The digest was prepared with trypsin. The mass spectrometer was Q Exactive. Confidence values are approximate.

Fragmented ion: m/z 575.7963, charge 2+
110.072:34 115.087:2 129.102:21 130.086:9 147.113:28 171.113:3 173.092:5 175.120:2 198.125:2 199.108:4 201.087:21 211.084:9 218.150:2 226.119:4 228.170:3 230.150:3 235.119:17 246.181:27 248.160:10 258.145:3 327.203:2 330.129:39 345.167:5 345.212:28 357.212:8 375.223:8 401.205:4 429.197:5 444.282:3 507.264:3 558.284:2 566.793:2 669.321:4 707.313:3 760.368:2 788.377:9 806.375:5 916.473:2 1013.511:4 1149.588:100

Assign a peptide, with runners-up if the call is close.
1. HPQSEQVPTK: 99%

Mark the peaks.
110.07: imm(H), 147.11: y1, 345.21: y3, 129.10: y1-H2O, 235.12: b2, 248.16: y2, 130.09: y1-NH3, 788.38: b7-H2O, 806.38: b7, 345.17: b3-H2O, 669.32: int PQSEQV, 707.31: b6, 230.15: y2-H2O, 507.26: y9++, 444.28: y4, 916.47: y8, 327.20: y3-H2O, 566.79: prec-H2O++

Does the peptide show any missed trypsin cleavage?
None were missed.

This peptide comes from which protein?
Uncharacterized protein YetN (yetN, O06490), residues 61 to 70.

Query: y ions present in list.
y1, y2, y3, y4, y8 and y9.

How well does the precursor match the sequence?
Computed m/z 575.7962, giving +0.2 ppm error.